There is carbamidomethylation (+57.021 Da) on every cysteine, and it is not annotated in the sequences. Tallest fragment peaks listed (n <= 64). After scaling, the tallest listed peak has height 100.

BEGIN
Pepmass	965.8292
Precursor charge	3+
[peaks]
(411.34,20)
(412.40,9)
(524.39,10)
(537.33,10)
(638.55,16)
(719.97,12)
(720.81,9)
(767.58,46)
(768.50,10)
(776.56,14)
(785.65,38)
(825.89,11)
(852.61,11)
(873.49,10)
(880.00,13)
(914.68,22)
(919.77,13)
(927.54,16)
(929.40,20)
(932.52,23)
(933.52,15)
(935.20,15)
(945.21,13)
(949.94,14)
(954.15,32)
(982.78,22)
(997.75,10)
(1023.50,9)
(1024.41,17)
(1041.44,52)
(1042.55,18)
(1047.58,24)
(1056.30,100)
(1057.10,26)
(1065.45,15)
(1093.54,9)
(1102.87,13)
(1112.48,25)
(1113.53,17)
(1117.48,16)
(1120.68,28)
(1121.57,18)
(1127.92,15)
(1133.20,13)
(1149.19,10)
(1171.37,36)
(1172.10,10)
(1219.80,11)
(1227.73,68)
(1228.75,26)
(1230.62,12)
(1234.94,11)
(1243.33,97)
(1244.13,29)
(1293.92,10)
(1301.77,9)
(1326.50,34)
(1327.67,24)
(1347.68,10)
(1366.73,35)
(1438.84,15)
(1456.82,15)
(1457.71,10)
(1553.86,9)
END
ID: AVSLALTEFPILNSIVDANCENITYK - 99%
Calculated mass: 2894.4736 Da; Precursor mass error: -2.7 ppm; Share of listed intensity explained: 62%; Bond coverage: 13 of 25; Measured neutral mass: 2894.466 Da
Fragment annotation: 1056.30 -> y18++; 1243.33 -> b23++; 1227.73 -> y10+ or y21++; 1041.44 -> y8+; 767.58 -> y6+; 785.65 -> b15++ or b8+; 1171.37 -> y20++; 1326.50 -> y11+; 1120.68 -> y19++ or b21-H2O++; 1112.48 -> y9+; 1327.67 -> y11+ 13C; 932.52 -> b9+; 982.78 -> y17++; 411.34 -> y3+; 1042.55 -> y8+ 13C; 1024.41 -> y8-NH3+; 1113.53 -> y9+ 13C; 638.55 -> y5+; 927.54 -> y7+; 1456.82 -> b14+; 1065.45 -> b20++; 1438.84 -> b14-H2O+; 933.52 -> b9+ 13C; 776.56 -> b15-H2O++; 1293.92 -> b24++; 537.33 -> b6-H2O+; 524.39 -> y4+; 1457.71 -> b14+ 13C; 768.50 -> y6+ 13C; 1023.50 -> y8-H2O+

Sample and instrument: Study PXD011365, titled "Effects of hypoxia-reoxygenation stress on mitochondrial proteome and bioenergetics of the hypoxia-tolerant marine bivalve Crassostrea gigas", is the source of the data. The sample was obtained from Magallana gigas. Experimental condition: material: gill mitochondria; extract: phosphoprotein-enriched mitochondrial proteins. The protein sample was treated with trypsin for digestion. Fragments were measured at unit resolution, so match them within 0.5 m/z.